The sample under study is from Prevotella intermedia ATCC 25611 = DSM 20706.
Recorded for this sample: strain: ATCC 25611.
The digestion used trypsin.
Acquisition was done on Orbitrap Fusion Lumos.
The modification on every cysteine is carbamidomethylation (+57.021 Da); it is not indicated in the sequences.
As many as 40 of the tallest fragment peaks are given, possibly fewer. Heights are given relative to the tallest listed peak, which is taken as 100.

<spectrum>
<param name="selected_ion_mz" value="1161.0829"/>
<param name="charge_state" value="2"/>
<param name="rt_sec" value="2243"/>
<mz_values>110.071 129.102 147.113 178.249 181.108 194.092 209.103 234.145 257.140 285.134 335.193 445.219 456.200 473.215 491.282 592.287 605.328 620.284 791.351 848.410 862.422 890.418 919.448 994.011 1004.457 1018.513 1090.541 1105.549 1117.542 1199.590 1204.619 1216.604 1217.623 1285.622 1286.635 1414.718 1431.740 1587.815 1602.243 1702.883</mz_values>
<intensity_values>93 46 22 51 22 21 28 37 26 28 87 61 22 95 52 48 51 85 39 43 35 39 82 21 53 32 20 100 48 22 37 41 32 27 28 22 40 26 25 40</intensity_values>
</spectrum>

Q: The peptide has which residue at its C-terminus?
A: Lysine, written K.

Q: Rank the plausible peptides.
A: TYAHFNGVNLVSVANENGVTSK, 0.99

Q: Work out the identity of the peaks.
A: 1105.549: y11, 473.215: b4, 110.071: imm. H, 335.193: y3, 620.284: b5, 919.448: y9, 445.219: a4, 1004.457: b9, 491.282: y5, 605.328: y6, 1117.542: b10, 592.287: a5, 129.102: y1-18, 848.410: y8, 1216.604: b11, 1431.740: y14, 791.351: b7, 890.418: b8, 1204.619: y12, 234.145: y2, 862.422: a8, 1018.513: y10, 285.134: int(HF), 1286.635: b12-18 M+1, 209.103: int(AH), 1285.622: b12-18, 257.140: int(HF-28), 1199.590: b11-17, 147.113: y1, 456.200: int(HFNG), 1414.718: y14-17, 181.108: int(AH-28)

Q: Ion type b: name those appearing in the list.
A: b4, b5, b7, b8, b9, b10 and b11.